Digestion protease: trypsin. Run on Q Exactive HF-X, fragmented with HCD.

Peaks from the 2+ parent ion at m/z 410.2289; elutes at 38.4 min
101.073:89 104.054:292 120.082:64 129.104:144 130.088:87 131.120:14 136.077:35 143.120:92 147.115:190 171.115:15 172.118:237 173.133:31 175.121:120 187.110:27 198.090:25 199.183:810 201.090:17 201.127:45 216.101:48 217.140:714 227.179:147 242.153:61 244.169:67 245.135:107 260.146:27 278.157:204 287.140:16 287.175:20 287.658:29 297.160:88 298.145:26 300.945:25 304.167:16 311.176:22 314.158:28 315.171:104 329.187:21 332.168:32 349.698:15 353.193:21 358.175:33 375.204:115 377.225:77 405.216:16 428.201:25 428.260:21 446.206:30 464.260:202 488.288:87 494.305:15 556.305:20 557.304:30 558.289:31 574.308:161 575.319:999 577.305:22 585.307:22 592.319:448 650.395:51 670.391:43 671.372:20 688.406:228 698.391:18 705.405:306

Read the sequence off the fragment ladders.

The 2+ precursor at m/z 410.2289 corresponds to a neutral mass of 818.443 Da.

y series, C-terminal end first, starting from the mass of water plus a proton (19.018):
y1 175.121: +156.103 = R
y2 304.167: +129.046 = E
y3 375.204: +71.037 = A
y4 488.288: +113.084 = L/I
y5 575.319: +87.031 = S
y6 688.406: +113.087 = L/I
Interval from the last y ion to the full peptide (MH+): 131.04 = M

The b-ion series, read from the N-terminus, with a start of 1.007 (one proton):
b2 245.135: +244.128 = possibly F + P, or L/I + M (order not shown)
b3 332.168: +87.033 = S

Assigned peptide MLSIAER, theoretical mass 818.432 Da. The mass differences alone cannot distinguish L from I.

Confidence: firm
Identified fragments: imm. M = 104.054 | y1 = 175.121 | internal AE = 201.090 | internal LS = 201.127 | a2 = 217.140 | b2 = 245.135 | y2-17 = 287.140 | y2 = 304.167 | b3-18 = 314.158 | b3 = 332.168 | y3-17 = 358.175 | y3 = 375.204 | y4 = 488.288 | y5-17 = 558.289 | y5 = 575.319 | y6-18 = 670.391 | y6-17 = 671.372 | y6 = 688.406
Likely co-fragmented peptide: LLQSVMK, 2+, precursor 409.75. Ions: y1 = 147.115 | b2 = 227.179 | y2 = 278.157 | y3 = 377.225 | y4 = 464.260 | y5 = 592.319 | y6 = 705.405